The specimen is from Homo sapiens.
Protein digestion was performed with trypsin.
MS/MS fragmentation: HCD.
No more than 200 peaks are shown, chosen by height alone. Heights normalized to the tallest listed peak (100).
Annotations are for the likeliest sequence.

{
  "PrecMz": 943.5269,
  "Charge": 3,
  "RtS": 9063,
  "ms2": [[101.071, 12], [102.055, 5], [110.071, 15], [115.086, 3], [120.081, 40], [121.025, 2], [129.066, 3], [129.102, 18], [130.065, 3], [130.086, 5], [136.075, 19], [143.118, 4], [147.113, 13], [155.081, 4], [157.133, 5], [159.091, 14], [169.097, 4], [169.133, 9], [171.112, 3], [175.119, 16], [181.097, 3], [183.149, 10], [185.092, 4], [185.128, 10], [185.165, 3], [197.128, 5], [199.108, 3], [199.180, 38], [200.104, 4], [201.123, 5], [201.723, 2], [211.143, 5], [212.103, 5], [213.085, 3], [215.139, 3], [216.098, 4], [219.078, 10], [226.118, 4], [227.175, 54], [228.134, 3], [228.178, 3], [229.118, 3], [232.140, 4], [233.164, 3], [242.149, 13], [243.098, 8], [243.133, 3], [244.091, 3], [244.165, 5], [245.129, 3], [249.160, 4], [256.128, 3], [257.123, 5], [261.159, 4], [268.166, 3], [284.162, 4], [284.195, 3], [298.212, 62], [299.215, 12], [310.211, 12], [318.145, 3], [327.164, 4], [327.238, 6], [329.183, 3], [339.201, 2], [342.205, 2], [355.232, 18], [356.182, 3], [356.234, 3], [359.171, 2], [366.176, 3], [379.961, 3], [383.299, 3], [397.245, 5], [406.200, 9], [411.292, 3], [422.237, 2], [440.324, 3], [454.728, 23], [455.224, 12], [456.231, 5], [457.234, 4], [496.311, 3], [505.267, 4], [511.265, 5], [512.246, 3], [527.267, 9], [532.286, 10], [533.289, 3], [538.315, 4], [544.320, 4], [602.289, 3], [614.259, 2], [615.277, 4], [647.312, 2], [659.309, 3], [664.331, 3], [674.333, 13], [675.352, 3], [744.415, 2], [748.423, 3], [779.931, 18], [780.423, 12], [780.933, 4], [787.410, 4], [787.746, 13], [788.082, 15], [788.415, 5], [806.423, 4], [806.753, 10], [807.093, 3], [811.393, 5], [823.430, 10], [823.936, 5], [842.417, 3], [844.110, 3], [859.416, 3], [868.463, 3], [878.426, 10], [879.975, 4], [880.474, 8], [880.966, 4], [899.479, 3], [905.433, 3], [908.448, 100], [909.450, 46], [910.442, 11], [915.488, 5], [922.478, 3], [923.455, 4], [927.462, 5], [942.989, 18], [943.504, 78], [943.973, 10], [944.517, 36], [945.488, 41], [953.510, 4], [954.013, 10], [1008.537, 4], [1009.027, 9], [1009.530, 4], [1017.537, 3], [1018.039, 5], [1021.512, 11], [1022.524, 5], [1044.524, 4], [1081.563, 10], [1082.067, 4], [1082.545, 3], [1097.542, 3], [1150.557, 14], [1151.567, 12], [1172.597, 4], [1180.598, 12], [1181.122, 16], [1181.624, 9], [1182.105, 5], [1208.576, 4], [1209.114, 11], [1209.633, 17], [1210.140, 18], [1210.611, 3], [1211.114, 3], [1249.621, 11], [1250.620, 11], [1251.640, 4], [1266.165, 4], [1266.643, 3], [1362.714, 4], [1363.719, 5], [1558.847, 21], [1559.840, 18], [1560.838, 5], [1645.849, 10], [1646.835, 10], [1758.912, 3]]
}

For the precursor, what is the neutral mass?
(m/z − 1.00728) × 3 = 2827.559 Da.

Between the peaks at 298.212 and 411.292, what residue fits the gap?
A gap of 113.080 fits leucine or isoleucine (L/I), residue mass 113.084.

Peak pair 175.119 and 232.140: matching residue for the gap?
It works out to 57.021, which fits glycine (G) (residue mass 57.021).

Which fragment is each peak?
internal-GA-CO 101.071, E immonium 102.055, H immonium 110.071, F immonium 120.081, internal-GA 129.066, internal-LG-CO 143.118, internal-GP 155.081, internal-IA-CO 157.133, internal-PV-CO 169.133, internal-LG 171.112, y1 175.119, internal-PT-H2O 181.097, internal-IP-CO 183.149, internal-SP 185.092, internal-IA 185.128, internal-PV 197.128, internal-PT 199.108, a2 199.180, internal-LS 201.123, internal-IP 211.143, internal-EI-CO 215.139, b2 227.175, b2 iso1 228.178, internal-VE 229.118, y2 232.140, internal-FL-CO 233.164, internal-ALG 242.149, internal-EI 243.133, internal-GPT 256.128, internal-FL 261.159, internal-LGP 268.166, internal-SPV 284.162, b3 298.212, b3 iso1 299.215, internal-PVI 310.211, internal-PTGA 327.164, internal-ALGP 339.201, internal-IALG 355.232, internal-IALG iso1 356.234, a4 383.299, internal-LSPV 397.245, y7 2+ 406.200, b4 411.292, y8 2+ 454.728, y9 2+ 511.265, y5 527.267, y6 674.333, y14 2+ 779.931, y7 811.393, y15 2+ 823.430, y15 2+ iso1 823.936, y16 2+ 879.975, y8 908.448, y8 iso1 909.450, y17 2+ 953.510, y18-H2O 2+ 1009.027, y18-H2O 2+ iso1 1009.530, y18 2+ 1018.039, y9 1021.512, y9 iso1 1022.524, y10 1150.557, y10 iso1 1151.567, y22-NH3 2+ 1172.597, y22 2+ 1181.122, y22 2+ iso1 1181.624, y23 2+ 1209.633, y23 2+ iso1 1210.140, y11 1249.621, y11 iso1 1250.620, y24 2+ 1266.165, y12 1362.714, y12 iso1 1363.719, y14 1558.847, y14 iso1 1559.840, y14 iso2 1560.838, y15 1645.849

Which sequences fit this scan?
IIALGPTGAQ[+0.9840]FLSPVIVEIPHFASHGR
Estimated probability: 0.85

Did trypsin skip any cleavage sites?
Missed sites: 0.

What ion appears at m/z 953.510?
The peak at m/z 953.510 is the ion y17 2+, which here means the last 17 residues (FLSPVIVEIPHFASHGR), charge 2+.